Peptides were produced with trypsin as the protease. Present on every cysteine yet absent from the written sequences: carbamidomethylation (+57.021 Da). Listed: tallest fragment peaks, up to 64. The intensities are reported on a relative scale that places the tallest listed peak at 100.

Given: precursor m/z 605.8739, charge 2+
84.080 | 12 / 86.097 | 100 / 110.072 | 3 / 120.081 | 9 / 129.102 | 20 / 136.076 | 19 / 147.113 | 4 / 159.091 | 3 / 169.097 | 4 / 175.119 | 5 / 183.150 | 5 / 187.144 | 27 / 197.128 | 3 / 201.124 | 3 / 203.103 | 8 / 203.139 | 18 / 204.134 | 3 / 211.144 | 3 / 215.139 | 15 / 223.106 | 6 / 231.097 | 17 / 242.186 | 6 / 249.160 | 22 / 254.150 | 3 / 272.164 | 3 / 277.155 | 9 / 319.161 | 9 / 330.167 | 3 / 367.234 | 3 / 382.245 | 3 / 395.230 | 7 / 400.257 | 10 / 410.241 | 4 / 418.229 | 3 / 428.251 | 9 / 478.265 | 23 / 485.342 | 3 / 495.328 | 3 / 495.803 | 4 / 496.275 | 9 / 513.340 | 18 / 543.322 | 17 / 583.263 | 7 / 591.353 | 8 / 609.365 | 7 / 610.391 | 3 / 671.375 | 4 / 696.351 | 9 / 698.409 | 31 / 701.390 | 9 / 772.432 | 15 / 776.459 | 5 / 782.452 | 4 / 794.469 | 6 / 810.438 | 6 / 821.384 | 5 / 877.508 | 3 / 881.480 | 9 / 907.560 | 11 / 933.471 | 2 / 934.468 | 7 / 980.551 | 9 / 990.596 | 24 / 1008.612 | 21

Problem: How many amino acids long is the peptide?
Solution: A total of 12 residues.

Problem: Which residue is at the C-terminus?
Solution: It is alanine (A).

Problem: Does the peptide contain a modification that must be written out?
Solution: No, there is none to report.

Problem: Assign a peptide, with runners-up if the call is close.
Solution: LKASLPPSLTIA
Conf.: 0.99

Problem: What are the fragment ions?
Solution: 203.139 -> y2 +IA, 698.409 -> y7, 242.186 -> b2 +LK, 400.257 -> b4 +AS, 513.340 -> b5 +L, 610.391 -> b6 +P, 794.469 -> b8 +PS, 907.560 -> b9 +L, 1008.612 -> b10 +T, 382.245 -> b4-H2O, 495.328 -> b5-H2O, 776.459 -> b8-H2O, 990.596 -> b10-H2O, 495.803 -> b10-H2O 2+, 485.342 -> a5, 395.230 -> int. SLPP, 496.275 -> int. PPSLT, 609.365 -> int. PPSLTI, 84.080 -> imm. K-NH3, 86.097 -> imm. L/I

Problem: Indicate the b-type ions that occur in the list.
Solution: b2, b4, b5, b6, b8, b9 and b10.

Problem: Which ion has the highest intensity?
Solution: The identity of the m/z 86.097 peak is imm. L/I: the immonium ion of leucine or isoleucine.